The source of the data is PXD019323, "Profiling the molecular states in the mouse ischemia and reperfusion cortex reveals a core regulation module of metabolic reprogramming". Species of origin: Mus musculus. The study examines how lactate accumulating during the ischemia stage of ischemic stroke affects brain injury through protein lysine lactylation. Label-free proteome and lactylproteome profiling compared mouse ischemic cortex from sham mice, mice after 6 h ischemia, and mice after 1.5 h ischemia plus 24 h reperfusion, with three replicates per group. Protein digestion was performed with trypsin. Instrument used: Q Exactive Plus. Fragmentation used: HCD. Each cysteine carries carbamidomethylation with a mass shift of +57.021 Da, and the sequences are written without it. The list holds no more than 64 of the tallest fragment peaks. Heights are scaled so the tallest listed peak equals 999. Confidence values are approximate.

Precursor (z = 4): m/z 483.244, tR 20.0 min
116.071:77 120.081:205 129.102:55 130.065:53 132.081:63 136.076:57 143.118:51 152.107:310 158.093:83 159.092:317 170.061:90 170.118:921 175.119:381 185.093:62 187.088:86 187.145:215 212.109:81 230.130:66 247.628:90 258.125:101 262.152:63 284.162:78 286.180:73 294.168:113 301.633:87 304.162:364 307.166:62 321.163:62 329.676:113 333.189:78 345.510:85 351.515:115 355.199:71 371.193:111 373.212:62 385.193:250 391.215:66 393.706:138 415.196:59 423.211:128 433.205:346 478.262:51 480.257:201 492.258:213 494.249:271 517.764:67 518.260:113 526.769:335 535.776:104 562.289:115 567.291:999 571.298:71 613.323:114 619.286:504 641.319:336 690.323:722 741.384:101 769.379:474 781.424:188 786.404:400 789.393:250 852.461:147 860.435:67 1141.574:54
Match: RHEAFQK[hydroxyisobutyryl]SAVAWEER, very likely, 90%
Modified residues: hydroxyisobutyrylation on K7
Chemical formula: C85H128N26O26
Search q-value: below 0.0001
Stretches of unproven order: R1-H2
Explained peaks: F immonium = 120.081, y1-NH3 = 158.093, W immonium = 159.092, y1 = 175.119, b3 2+ = 212.109, int AW-CO = 230.130, b4 2+ = 247.628, int AW = 258.125, b2 = 294.168, y4-NH3 2+ = 301.633, y2 = 304.162, b5 2+ = 321.163, int K[hydroxyisobutyryl]SA-H2O = 355.199, int K[hydroxyisobutyryl]SA = 373.212, b6 2+ = 385.193, y3-H2O = 415.196, b3 = 423.211, y3 = 433.205, b7 2+ = 492.258, b4 = 494.249, b8-H2O 2+ = 526.769, b8 2+ = 535.776, b9-H2O 2+ = 562.289, b9 2+ = 571.298, a5 = 613.323, y4 = 619.286, b5 = 641.319, y5 = 690.323, a6 = 741.384, b6 = 769.379, y6 = 789.393, y7 = 860.435, b9 = 1141.574